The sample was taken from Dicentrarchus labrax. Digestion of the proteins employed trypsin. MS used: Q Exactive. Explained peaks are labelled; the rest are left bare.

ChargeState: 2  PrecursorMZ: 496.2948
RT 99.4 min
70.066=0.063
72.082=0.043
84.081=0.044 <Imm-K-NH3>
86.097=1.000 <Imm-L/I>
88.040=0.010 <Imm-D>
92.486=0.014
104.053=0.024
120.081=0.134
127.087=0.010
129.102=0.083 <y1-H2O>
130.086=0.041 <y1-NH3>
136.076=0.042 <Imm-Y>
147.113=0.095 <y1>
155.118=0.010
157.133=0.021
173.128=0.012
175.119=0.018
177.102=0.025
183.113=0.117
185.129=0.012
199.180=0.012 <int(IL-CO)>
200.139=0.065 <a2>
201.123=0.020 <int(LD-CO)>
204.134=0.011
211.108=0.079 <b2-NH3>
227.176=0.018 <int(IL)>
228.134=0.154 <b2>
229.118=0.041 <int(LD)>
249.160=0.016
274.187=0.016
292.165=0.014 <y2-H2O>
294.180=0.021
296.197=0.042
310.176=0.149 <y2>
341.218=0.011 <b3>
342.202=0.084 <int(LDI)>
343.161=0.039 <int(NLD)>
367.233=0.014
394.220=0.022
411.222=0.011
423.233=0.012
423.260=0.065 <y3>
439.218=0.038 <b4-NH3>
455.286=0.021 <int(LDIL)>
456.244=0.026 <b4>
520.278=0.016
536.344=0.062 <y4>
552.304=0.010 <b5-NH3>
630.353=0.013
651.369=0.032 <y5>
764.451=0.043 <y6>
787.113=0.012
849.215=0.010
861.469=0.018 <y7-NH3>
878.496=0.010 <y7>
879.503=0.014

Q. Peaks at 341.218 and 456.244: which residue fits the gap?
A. Observed difference: 115.026. Matching residue: aspartate (D). Residue mass: 115.027.

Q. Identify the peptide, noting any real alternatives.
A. LNLDILYK - 0.99

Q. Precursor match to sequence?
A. Calculation gives m/z 496.2948, hence an error of +0.1 ppm.

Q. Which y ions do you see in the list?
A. y1, y2, y3, y4, y5, y6 and y7.

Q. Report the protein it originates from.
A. Complement component c3-1 (C3, F8R8R0), residues 1192 to 1199.

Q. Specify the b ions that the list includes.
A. b2, b3 and b4.